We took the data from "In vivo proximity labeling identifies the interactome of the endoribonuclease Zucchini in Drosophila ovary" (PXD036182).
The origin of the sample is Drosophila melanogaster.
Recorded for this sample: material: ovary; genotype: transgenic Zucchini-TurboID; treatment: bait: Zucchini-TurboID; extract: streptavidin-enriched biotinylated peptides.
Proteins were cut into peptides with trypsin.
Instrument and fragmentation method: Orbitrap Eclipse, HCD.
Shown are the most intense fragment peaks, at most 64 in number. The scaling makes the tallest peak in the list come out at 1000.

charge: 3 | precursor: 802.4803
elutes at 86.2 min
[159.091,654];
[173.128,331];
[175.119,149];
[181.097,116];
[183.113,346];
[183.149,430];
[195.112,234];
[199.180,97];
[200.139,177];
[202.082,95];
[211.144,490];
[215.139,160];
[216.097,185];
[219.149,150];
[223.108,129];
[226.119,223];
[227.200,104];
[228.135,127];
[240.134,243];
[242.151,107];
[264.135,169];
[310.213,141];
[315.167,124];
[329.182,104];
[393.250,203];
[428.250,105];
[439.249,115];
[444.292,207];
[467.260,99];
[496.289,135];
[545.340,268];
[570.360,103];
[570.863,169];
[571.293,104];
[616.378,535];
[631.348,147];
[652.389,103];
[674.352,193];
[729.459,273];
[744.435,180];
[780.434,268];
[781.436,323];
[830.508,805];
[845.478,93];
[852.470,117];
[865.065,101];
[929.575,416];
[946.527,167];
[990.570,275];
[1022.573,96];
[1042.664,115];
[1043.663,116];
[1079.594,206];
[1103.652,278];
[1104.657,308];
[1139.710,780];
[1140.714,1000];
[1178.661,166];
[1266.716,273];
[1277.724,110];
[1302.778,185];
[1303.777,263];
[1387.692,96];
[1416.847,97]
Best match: ANKPQLQPLIYPLVTIATGVIR - near certain, 98%
Mods: none; Molecular formula: C112H189N29O29; Theoretical neutral mass: 2404.4206 Da; Mass error: -0.6 ppm; Matched intensity: 48%; Backbone bonds with an ion: 13 of 21; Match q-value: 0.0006; Protein match: Nucleolar complex protein 2 (Noc2, Q9VIF0); Protein positions: 440-461; Peptide ends: one end was not made by the enzyme; Order not fixed by the main ion series: A1-Q7, G19-I21
Fragment matches: y(1) (175.119); y(4) (444.292); y(5) (545.340); y(6) (616.378); y(7) (729.459); y(8) (830.508); y(9) (929.575); y(10) (1042.664); y(11) (1139.710); y(11)++ (570.360); y(12) (1302.778); b(7) (780.434); b(8)++ (439.249); b(9) (990.570); b(10) (1103.652); b(11) (1266.716); internal PLV (310.213); internal ATGV (329.182); internal PQLQ (467.260); y(10) iso1 (1043.663); b(10) iso1 (1104.657); y(11) iso1 (1140.714); y(12) iso1 (1303.777)